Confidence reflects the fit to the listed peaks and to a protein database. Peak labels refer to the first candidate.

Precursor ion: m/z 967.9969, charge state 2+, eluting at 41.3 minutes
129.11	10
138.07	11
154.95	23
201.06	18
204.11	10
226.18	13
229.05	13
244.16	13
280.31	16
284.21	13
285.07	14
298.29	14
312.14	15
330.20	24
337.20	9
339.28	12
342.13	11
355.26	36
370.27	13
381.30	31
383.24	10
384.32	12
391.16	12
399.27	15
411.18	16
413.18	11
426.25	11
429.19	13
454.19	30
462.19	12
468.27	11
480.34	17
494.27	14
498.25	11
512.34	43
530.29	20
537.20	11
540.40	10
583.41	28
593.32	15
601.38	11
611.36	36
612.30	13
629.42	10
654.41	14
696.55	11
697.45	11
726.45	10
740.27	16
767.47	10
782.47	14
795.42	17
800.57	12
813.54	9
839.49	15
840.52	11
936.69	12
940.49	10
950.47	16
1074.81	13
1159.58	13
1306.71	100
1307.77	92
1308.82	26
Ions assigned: y2 +HE (285.07) | y3 +G (342.13) | y6 +VGL (611.36) | y8 +LD (839.49) | y12 (1306.71) | b2 +MP (229.05) | b3 +T (330.20) | b4 +V (429.19) | b5 +T (530.29) | b6 +V (629.42) | y5-H2O (494.27) | y6-H2O (593.32) | b3-H2O (312.14) | b4-H2O (411.18) | a2 (201.06) | a6 (601.38) | y5 or b5-H2O (512.34) | b7 or y7 (726.45) | y9-H2O or b9-NH3 (950.47) | y6 M+1 (612.30) | y12 M+1 (1307.77)
Suggested sequence: MPTVTVPQLELDVGLGHE (very strong, 99%)
Modifications: none; Chemical formula: C85H139N21O28S; Explained intensity: 45%; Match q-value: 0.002; Protein match: Periaxin (Prx, O55103); Residues: 1149-1166; Species: Mus musculus; Peptide ends: one end was not made by the enzyme; Order not shown by the fragments: M1-P2, P7-E10, L11-D12, V13-L15, H17-E18

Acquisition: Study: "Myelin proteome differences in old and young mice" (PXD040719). The sample derives from Mus musculus. Conditions of this sample: strain: C57BL/6J; material: sciatic nerve myelin fraction (pooled nerves); extract: myelin isolated by sucrose gradient ultracentrifugation. Enzyme: trypsin. How were the spectra acquired? On Orbitrap Fusion Lumos, using HCD. Fragment m/z values are accurate only to about 0.5.